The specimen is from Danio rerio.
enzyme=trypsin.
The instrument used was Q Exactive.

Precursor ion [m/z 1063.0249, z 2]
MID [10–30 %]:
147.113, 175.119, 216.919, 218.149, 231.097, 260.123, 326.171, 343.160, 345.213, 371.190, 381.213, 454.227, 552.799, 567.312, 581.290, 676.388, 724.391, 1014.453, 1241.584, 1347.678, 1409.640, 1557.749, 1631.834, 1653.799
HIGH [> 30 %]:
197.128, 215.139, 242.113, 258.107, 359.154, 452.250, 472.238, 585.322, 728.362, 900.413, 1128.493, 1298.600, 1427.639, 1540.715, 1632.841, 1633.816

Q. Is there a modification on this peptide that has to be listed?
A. Modifications to report: none.

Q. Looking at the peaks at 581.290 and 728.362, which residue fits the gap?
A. The gap is 147.072, which matches phenylalanine (F), residue mass 147.068.

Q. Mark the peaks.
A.
* 147.113 = y1
* 218.149 = y2
* 381.213 = y3
* 452.250 = y4
* 581.290 = y5
* 728.362 = y6
* 900.413 = y8
* 1014.453 = y9
* 1128.493 = y10
* 1241.584 = y11
* 1298.600 = y12
* 1427.639 = y13
* 1540.715 = y14
* 1653.799 = y15
* 215.139 = b2
* 472.238 = b4
* 585.322 = b5
* 1409.640 = y13-H2O
* 197.128 = b2-H2O
* 326.171 = b3-H2O
* 454.227 = b4-H2O
* 567.312 = b5-H2O
* 231.097 = TE internal
* 258.107 = EQ internal
* 359.154 = TEQ internal
* 371.190 = EQL internal

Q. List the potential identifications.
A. ITEQLIEGLNNGDFEAYAK, near certain, 99%

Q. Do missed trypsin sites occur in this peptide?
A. None were missed.

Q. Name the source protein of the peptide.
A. calcium/calmodulin-dependent protein kinase (camk2b2, A0A8M3AXB0), residues 412 to 430.